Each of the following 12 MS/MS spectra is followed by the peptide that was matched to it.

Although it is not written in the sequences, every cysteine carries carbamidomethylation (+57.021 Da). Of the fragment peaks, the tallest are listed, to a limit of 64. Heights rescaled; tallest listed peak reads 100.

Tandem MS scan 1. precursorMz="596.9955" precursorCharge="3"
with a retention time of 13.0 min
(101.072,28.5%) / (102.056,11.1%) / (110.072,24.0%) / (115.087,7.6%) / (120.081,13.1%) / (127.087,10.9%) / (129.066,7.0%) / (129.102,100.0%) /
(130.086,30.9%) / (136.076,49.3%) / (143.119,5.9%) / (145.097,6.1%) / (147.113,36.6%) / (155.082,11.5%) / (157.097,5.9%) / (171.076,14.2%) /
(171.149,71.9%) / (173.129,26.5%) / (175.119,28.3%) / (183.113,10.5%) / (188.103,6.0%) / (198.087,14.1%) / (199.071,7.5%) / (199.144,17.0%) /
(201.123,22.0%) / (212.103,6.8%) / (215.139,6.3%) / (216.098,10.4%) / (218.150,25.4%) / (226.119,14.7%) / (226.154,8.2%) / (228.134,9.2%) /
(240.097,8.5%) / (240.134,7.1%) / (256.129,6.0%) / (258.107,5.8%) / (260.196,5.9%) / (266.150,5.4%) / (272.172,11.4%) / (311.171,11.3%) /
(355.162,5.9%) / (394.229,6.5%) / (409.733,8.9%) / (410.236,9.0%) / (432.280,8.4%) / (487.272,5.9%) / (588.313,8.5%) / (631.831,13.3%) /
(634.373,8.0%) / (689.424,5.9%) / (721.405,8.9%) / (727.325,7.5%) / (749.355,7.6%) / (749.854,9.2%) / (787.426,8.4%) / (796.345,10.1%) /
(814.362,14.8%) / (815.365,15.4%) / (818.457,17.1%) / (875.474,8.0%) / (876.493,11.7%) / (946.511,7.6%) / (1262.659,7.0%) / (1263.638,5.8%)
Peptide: VVQSISTQQEKETIAK
Assignment confidence: confident
Precursor mass error: +1.0 ppm
Share of listed intensity explained: 46%
Organism: Homo sapiens
Assigned peaks: {"101.072": "immonium Q", "102.056": "immonium E", "129.102": "y1-H2O", "130.086": "y1-NH3", "147.113": "y1", "171.149": "a2", "199.144": "b2", "201.123": "y2-NH3", "218.150": "y2", "409.733": "y7 2+", "410.236": "y7 2+ iso1", "432.280": "y4", "588.313": "y10 2+", "631.831": "y11 2+", "689.424": "y6", "818.457": "y7", "946.511": "y8", "1262.659": "y11"}

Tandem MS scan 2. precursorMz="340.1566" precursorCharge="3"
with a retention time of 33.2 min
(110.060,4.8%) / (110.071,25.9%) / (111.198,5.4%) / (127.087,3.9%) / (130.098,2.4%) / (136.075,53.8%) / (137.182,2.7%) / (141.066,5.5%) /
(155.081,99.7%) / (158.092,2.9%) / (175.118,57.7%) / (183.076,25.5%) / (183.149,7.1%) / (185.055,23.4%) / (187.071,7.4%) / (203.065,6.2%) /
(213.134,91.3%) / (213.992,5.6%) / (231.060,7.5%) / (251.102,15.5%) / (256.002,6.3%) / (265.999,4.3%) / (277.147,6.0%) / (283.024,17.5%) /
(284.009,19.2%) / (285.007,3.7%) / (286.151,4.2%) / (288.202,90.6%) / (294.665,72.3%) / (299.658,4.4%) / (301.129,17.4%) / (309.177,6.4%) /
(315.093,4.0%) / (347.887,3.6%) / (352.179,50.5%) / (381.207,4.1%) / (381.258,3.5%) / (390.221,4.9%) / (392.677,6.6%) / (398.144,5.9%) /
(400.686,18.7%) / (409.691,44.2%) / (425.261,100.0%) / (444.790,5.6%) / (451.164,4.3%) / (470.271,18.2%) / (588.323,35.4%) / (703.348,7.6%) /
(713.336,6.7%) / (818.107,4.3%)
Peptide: EADDYHLR
Assignment confidence: confident
Precursor mass error: -3.5 ppm
Share of listed intensity explained: 69%
Organism: Homo sapiens
Assigned peaks: {"110.071": "immonium H", "136.075": "immonium Y", "158.092": "y1-NH3", "175.118": "y1", "183.076": "b2-H2O", "187.071": "internal AD", "203.065": "internal DD-CO", "213.134": "y3 2+", "231.060": "internal DD", "286.151": "y4-NH3 2+", "288.202": "y2", "294.665": "y4 2+", "301.129": "internal YH", "352.179": "y5 2+", "400.686": "y6-H2O 2+", "409.691": "y6 2+", "425.261": "y3", "588.323": "y4", "703.348": "y5"}

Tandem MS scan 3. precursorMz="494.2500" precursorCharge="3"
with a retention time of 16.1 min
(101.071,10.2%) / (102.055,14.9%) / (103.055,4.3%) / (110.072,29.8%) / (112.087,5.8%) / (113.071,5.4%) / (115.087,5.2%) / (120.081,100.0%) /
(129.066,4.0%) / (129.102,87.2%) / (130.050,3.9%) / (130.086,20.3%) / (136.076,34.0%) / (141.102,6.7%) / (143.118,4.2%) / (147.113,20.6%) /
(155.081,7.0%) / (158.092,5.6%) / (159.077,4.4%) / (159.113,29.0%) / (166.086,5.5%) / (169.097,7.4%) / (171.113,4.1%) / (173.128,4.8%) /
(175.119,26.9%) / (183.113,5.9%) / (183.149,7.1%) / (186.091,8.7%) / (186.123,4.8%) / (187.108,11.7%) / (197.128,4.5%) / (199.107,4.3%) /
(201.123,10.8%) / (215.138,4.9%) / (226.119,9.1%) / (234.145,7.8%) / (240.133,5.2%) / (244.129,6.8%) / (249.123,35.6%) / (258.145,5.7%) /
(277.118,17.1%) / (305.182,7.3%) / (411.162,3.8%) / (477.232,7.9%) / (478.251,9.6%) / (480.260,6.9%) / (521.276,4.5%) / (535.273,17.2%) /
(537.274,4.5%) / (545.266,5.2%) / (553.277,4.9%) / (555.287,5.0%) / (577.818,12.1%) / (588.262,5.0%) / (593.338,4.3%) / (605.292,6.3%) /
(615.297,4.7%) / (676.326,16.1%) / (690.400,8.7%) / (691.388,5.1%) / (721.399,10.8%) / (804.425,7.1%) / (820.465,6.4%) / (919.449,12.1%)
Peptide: FEVSVDKAQGDASK
Assignment confidence: confident
Precursor mass error: +5.1 ppm
Share of listed intensity explained: 50%
Organism: Homo sapiens
Assigned peaks: {"101.071": "immonium Q", "102.055": "immonium E", "120.081": "immonium F", "129.102": "y1-H2O", "130.086": "y1-NH3", "147.113": "y1", "234.145": "y2", "249.123": "a2", "277.118": "b2", "305.182": "y3", "477.232": "y5", "553.277": "y11 2+", "588.262": "y6-NH3", "605.292": "y6", "615.297": "b12-H2O 2+", "676.326": "y7", "804.425": "y8", "919.449": "y9"}

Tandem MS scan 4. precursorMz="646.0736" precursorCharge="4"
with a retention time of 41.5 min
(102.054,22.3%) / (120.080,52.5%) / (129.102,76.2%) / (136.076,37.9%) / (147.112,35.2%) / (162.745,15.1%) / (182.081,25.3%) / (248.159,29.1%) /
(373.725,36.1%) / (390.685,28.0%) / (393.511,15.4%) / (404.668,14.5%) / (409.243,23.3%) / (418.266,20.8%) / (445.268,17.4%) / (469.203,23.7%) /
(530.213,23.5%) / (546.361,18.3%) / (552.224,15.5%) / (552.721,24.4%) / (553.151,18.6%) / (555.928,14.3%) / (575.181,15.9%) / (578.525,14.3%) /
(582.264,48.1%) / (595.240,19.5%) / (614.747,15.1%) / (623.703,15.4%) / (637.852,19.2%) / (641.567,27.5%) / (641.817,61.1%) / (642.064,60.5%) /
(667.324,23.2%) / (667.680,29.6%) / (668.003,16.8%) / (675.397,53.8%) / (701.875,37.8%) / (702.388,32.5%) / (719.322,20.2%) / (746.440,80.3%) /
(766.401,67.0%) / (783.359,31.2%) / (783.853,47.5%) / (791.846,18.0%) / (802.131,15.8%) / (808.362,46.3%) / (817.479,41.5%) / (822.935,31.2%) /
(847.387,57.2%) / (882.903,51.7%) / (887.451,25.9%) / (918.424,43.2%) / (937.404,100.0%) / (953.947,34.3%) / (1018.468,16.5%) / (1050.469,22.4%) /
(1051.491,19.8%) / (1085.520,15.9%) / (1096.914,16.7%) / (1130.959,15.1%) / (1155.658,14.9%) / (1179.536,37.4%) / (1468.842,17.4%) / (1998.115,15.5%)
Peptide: FYRDPEEIEKEEQAAAEKAVTK
Assignment confidence: confident
Precursor mass error: -2.1 ppm
Share of listed intensity explained: 68%
Assigned peaks: {"102.054": "immonium E", "120.080": "immonium F", "129.102": "y1-H2O", "136.076": "immonium Y", "147.112": "y1", "248.159": "y2", "373.725": "y7 2+", "409.243": "y8 2+", "418.266": "y4", "469.203": "b7 2+", "546.361": "y5", "582.264": "b4", "641.567": "prec-H2O 4+", "641.817": "prec-NH3 4+", "642.064": "prec-NH3 4+ iso1", "675.397": "y6", "701.875": "y13 2+", "746.440": "y7", "766.401": "y14 2+", "783.359": "b12 2+", "808.362": "b6", "817.479": "y8", "822.935": "y15 2+", "847.387": "b13 2+", "882.903": "b14 2+", "887.451": "y16 2+", "918.424": "b15 2+", "937.404": "b7", "953.947": "b16 2+", "1018.468": "b17 2+", "1050.469": "b8", "1179.536": "b9"}

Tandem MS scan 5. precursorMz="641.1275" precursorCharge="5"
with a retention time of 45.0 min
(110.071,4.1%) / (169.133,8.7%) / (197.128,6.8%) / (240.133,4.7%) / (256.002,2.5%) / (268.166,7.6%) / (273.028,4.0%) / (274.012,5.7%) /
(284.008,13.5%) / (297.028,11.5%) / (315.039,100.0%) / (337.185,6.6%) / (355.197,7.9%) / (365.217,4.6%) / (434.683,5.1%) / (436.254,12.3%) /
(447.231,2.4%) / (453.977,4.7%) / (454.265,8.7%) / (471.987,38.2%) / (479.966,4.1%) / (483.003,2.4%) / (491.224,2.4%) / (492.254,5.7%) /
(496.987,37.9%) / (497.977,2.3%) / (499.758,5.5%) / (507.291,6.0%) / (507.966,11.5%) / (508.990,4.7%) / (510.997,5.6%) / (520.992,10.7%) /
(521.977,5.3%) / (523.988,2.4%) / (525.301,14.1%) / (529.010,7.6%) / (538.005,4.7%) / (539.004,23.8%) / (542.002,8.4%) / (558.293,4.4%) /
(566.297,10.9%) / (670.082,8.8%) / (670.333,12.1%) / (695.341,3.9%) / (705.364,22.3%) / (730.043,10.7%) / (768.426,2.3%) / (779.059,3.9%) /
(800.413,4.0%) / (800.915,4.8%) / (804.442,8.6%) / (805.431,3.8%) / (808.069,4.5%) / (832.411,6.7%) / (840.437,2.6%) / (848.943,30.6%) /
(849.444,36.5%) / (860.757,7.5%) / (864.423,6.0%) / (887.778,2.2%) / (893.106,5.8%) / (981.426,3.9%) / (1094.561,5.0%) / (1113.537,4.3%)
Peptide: PVASVAPSASM[+15.9949]PGSHLPPLYLDGHVFASQPR
Assignment confidence: confident
Precursor mass error: -2.1 ppm
Share of listed intensity explained: 41%
Organism: Homo sapiens
Assigned peaks: {"110.071": "immonium H", "169.133": "a2", "197.128": "b2", "268.166": "b3", "337.185": "b4-H2O", "355.197": "b4", "436.254": "b5-H2O", "454.265": "b5", "492.254": "internal PGSHL", "499.758": "y9 2+", "507.291": "b6-H2O", "525.301": "b6", "558.293": "y5", "566.297": "y15 3+", "695.341": "y12 2+", "705.364": "y6", "730.043": "y20 3+", "779.059": "y21 3+", "800.413": "y14 2+", "800.915": "y14 2+ iso1", "804.442": "y7", "808.069": "y22 3+", "840.437": "y15-NH3 2+", "848.943": "y15 2+", "849.444": "b10-H2O", "860.757": "y24 3+", "893.106": "y25 3+", "1094.561": "y20 2+", "1113.537": "y10"}

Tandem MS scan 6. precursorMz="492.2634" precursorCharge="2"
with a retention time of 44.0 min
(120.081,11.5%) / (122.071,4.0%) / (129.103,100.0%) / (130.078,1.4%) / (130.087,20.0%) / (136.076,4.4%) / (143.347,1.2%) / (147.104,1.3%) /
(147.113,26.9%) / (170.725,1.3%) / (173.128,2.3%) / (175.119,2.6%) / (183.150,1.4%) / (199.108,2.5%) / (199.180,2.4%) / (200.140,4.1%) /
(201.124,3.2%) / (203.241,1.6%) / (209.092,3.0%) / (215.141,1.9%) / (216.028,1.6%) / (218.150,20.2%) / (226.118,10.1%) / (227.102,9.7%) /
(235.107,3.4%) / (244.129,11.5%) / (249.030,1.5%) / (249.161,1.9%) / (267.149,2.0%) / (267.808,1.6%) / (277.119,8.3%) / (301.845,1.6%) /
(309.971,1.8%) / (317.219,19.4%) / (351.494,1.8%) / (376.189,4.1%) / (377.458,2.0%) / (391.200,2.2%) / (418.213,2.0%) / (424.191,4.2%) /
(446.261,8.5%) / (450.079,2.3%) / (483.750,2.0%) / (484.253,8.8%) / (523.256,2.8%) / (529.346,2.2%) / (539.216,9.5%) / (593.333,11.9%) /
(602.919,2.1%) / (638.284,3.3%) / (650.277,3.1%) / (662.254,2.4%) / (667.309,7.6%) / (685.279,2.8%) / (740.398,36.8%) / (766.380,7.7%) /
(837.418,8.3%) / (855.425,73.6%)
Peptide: KDFFEVAK
Assignment confidence: confident
Precursor mass error: -0.1 ppm
Share of listed intensity explained: 85%
Organism: Homo sapiens
Assigned peaks: {"120.081": "immonium F", "129.103": "y1-H2O", "130.087": "y1-NH3", "147.113": "y1", "200.140": "y2-H2O", "201.124": "y2-NH3", "218.150": "y2", "226.118": "b2-H2O", "227.102": "b2-NH3", "244.129": "b2", "277.119": "internal FE", "317.219": "y3", "376.189": "internal FEV", "391.200": "b3", "424.191": "internal FFE", "446.261": "y4", "483.750": "prec-NH3 2+", "523.256": "internal FFEV", "539.216": "internal DFFE", "593.333": "y5", "650.277": "b5-NH3", "667.309": "b5", "740.398": "y6", "766.380": "b6", "837.418": "b7", "855.425": "y7"}

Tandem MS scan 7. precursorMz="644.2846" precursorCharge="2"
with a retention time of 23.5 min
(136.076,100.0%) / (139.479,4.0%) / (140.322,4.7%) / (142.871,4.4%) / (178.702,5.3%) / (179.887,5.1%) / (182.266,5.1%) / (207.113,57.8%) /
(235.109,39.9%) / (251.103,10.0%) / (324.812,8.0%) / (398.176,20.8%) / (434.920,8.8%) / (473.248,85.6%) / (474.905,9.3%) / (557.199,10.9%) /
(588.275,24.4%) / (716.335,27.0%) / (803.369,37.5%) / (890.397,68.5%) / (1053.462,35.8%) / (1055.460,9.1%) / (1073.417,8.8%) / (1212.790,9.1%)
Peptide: AYYSSQDPNSR
Assignment confidence: confident
Precursor mass error: +1.5 ppm
Share of listed intensity explained: 85%
Organism: Homo sapiens
Assigned peaks: {"136.076": "immonium Y", "207.113": "a2", "235.109": "b2", "251.103": "internal YS", "398.176": "b3", "473.248": "y4", "588.275": "y5", "716.335": "y6", "803.369": "y7", "890.397": "y8", "1053.462": "y9"}

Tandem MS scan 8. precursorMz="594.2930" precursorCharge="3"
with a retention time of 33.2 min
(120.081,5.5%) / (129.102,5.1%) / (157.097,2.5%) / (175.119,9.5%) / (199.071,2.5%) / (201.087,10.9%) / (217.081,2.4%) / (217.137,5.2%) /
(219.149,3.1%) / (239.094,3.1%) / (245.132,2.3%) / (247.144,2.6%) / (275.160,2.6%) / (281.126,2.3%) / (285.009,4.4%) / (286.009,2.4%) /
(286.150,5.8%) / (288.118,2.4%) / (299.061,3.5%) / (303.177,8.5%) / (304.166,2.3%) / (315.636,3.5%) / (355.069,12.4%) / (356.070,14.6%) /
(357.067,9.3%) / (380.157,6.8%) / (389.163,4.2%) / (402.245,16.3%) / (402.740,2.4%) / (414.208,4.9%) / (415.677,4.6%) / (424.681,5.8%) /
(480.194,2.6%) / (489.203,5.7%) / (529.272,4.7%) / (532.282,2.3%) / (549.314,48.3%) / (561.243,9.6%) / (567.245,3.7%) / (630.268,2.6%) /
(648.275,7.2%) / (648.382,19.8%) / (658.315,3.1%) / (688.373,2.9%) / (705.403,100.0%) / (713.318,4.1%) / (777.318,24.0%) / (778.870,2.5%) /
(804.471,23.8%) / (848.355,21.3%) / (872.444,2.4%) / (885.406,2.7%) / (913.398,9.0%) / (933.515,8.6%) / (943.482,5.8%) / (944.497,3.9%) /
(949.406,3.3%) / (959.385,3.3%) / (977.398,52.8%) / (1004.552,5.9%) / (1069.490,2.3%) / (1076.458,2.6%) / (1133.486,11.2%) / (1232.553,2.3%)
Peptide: REQM[+15.9949]SEAEVGVFVQR
Assignment confidence: confident
Precursor mass error: -0.1 ppm
Share of listed intensity explained: 86%
Organism: Homo sapiens
Assigned peaks: {"120.081": "immonium F", "129.102": "internal VG-CO", "157.097": "internal VG", "175.119": "y1", "199.071": "internal SE-H2O", "201.087": "internal EA", "217.081": "internal SE", "219.149": "internal VF-CO", "247.144": "internal VF", "275.160": "y4 2+", "281.126": "b4 2+", "286.150": "b2", "288.118": "internal SEA", "303.177": "y2", "304.166": "internal GVF", "315.636": "b5-H2O 2+", "380.157": "b6-H2O 2+", "389.163": "b6 2+", "402.245": "y3", "402.740": "y7 2+", "414.208": "b3", "415.677": "b7-H2O 2+", "424.681": "b7 2+", "480.194": "b8-H2O 2+", "489.203": "b8 2+", "532.282": "y4-NH3", "549.314": "y4", "561.243": "b4", "567.245": "b10 2+", "630.268": "b5-H2O", "648.275": "b5", "648.382": "y5", "688.373": "y6-NH3", "705.403": "y6", "713.318": "b6-CH4SO", "777.318": "b6", "804.471": "y7", "848.355": "b7", "913.398": "b8-CH4SO", "933.515": "y8", "949.406": "a8", "959.385": "b8-H2O", "977.398": "b8", "1004.552": "y9", "1069.490": "b10-CH4SO", "1076.458": "b9", "1133.486": "b10", "1232.553": "b11"}

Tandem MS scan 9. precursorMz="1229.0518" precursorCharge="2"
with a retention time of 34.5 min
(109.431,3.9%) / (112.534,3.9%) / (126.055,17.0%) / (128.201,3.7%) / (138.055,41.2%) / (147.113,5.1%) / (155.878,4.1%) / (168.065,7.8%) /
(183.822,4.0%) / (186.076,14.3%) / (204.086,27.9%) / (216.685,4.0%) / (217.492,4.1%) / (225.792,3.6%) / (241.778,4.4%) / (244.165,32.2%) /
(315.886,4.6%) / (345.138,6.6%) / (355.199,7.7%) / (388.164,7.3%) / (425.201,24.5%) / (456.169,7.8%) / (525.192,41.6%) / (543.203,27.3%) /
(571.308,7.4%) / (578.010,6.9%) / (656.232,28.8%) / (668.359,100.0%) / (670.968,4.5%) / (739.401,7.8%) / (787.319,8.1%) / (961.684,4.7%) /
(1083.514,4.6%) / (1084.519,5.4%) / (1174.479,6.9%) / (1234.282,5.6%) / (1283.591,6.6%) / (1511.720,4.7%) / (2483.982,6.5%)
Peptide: [-17.0265]-QTDQSMICNLAESEQAPPTEPK
Assignment confidence: fairly confident
Precursor mass error: +2.2 ppm
Share of listed intensity explained: 65%
Organism: Homo sapiens
Assigned peaks: {"147.113": "y1", "244.165": "y2", "345.138": "internal TDQ", "355.199": "y3-H2O", "388.164": "internal ICN", "425.201": "internal PPTE", "456.169": "b4", "525.192": "b5-H2O", "543.203": "b5", "571.308": "y5", "656.232": "b6-H2O", "668.359": "y6", "739.401": "y7", "787.319": "b7", "1083.514": "y10", "1084.519": "y10 iso1", "1174.479": "b10", "1283.591": "y12"}

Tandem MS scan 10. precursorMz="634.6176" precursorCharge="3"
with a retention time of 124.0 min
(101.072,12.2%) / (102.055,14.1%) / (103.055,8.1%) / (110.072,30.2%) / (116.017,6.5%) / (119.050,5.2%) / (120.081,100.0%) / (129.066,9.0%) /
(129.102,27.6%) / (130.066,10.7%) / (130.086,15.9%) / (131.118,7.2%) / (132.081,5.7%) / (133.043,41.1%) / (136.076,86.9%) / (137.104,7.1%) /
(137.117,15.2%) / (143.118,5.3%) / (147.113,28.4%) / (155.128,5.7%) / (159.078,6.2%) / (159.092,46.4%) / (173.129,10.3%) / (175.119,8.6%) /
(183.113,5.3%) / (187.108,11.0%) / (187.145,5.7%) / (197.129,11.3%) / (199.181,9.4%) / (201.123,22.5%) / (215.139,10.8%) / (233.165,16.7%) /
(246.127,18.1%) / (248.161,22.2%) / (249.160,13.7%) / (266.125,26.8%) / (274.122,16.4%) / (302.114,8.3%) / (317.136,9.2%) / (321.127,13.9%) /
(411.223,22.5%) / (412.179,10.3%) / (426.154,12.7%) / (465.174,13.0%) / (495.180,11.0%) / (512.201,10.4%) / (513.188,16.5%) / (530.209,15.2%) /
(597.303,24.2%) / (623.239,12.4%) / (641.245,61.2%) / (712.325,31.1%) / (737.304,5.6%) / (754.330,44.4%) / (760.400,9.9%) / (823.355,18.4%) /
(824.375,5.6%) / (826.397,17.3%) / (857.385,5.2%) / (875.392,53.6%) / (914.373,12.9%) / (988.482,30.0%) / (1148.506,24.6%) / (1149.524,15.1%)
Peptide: HQCSQLCLYDWYTK
Assignment confidence: confident
Precursor mass error: +3.9 ppm
Share of listed intensity explained: 63%
Organism: Homo sapiens
Assigned peaks: {"101.072": "immonium Q", "110.072": "immonium H", "129.102": "y1-H2O", "130.086": "y1-NH3", "133.043": "immonium C(cam)", "136.076": "immonium Y", "147.113": "y1", "159.092": "immonium W", "246.127": "internal LC-CO", "248.161": "y2", "266.125": "b2", "274.122": "internal LC", "302.114": "internal DW", "321.127": "b5 2+", "411.223": "y3", "426.154": "b3", "465.174": "internal YDW", "495.180": "b4-H2O", "513.188": "b4", "597.303": "y4", "623.239": "b5-H2O", "641.245": "b5", "712.325": "y5", "737.304": "b6-NH3", "754.330": "b6", "857.385": "y6-H2O", "875.392": "y6", "988.482": "y7", "1148.506": "y8"}

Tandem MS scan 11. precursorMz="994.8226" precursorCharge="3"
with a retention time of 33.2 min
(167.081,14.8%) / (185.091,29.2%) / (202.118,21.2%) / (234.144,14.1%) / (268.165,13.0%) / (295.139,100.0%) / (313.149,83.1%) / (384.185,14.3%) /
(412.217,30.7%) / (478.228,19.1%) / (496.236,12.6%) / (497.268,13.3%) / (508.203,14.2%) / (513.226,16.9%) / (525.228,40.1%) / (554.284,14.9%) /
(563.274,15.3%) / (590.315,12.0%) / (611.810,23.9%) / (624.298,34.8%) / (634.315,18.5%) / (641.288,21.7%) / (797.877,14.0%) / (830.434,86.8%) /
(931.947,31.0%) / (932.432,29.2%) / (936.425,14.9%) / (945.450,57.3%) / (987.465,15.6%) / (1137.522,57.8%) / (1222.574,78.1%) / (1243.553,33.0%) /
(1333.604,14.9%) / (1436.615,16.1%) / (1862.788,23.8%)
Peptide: LAPSQPDPSVQPSEAQQPASHPVASNQSK
Assignment confidence: fairly confident
Precursor mass error: -0.6 ppm
Share of listed intensity explained: 57%
Organism: Homo sapiens
Assigned peaks: {"234.144": "y2", "268.165": "internal PVA", "295.139": "internal PSQ-H2O", "313.149": "internal PSQ", "384.185": "internal APSQ", "412.217": "internal PSVQ", "496.236": "internal PDPSV", "497.268": "b5", "513.226": "internal PSEAQ", "525.228": "internal PSQPD", "554.284": "y11-H2O 2+", "563.274": "y5", "611.810": "y12 2+", "624.298": "internal PDPSVQ", "634.315": "y6", "641.288": "internal PSEAQQ", "830.434": "y8", "931.947": "y18 2+", "987.465": "y19-NH3 2+"}

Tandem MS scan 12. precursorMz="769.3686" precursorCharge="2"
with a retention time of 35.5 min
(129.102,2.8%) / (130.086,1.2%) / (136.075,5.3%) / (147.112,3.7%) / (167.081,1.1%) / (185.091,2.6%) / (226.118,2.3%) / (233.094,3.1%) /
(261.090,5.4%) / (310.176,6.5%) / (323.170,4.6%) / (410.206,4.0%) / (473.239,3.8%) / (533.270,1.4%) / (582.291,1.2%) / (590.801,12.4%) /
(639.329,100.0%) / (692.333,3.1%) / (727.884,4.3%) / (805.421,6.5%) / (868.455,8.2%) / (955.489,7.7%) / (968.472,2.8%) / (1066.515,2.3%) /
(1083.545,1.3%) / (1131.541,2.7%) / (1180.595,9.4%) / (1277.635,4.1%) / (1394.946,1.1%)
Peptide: EMPPQSPANIYYK
Assignment confidence: confident
Precursor mass error: -3.7 ppm
Share of listed intensity explained: 89%
Assigned peaks: {"129.102": "y1-H2O", "130.086": "y1-NH3", "136.075": "immonium Y", "147.112": "y1", "167.081": "internal SP-H2O", "185.091": "internal SP", "226.118": "internal PQ", "233.094": "a2", "261.090": "b2", "310.176": "y2", "323.170": "internal PPQ", "410.206": "internal PPQS", "473.239": "y3", "533.270": "y9-H2O 2+", "582.291": "y10-NH3 2+", "590.801": "y10 2+", "639.329": "y11 2+", "868.455": "y7", "955.489": "y8", "1066.515": "y9-NH3", "1083.545": "y9", "1180.595": "y10"}

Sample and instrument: The specimen is from Homo sapiens. The data were collected using HCD fragmentation.